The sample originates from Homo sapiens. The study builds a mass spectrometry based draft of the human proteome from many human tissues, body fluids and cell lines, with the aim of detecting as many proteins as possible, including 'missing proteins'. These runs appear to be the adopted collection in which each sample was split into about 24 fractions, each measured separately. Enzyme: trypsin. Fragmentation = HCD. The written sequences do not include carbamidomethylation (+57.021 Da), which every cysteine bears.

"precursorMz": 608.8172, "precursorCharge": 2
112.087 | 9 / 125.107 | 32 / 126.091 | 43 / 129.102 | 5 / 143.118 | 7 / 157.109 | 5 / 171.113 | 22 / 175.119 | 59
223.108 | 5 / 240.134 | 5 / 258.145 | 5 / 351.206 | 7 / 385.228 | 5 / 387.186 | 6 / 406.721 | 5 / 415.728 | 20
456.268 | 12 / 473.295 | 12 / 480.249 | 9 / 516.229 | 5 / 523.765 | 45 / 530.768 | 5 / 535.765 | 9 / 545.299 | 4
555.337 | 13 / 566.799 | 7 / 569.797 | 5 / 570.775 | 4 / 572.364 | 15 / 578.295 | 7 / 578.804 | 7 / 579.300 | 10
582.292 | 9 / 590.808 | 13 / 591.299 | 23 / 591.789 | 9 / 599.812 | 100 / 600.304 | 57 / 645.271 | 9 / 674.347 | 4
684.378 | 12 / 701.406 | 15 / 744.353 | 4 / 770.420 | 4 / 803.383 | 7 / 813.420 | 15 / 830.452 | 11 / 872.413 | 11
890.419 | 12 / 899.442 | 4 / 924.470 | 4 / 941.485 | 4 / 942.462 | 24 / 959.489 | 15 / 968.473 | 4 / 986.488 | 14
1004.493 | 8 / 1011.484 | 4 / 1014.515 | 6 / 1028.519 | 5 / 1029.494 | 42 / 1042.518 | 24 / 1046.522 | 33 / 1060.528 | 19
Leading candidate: [Acetyl]-KSEEEVAARR [99%]
PTMs: acetylation on the N-terminus; Calculated mass: 1215.6208 Da; Share of listed intensity explained: 68%; Bonds covered: 7 of 9; Protein: Lactotransferrin (LTF, P02788); Residues: 352-361; Species: Homo sapiens
Interpreted peaks:
112.087	imm R-NH3
143.118	a1
157.109	y1-H2O
171.113	b1
175.119	y1
240.134	b2-H2O
258.145	b2
351.206	y6 2+
385.228	y3-NH3
387.186	b3
406.721	y7-H2O 2+
415.728	y7 2+
456.268	y4-NH3
473.295	y4
480.249	y8 2+
516.229	b4
523.765	y9 2+
555.337	y5-NH3
572.364	y5
599.812	prec-H2O 2+
600.304	prec-NH3 2+
645.271	b5
684.378	y6-NH3
701.406	y6
813.420	y7-NH3
830.452	y7
941.485	y8-H2O
942.462	y8-NH3
959.489	y8
1014.515	a9
1028.519	y9-H2O
1029.494	y9-NH3
1042.518	b9
1046.522	y9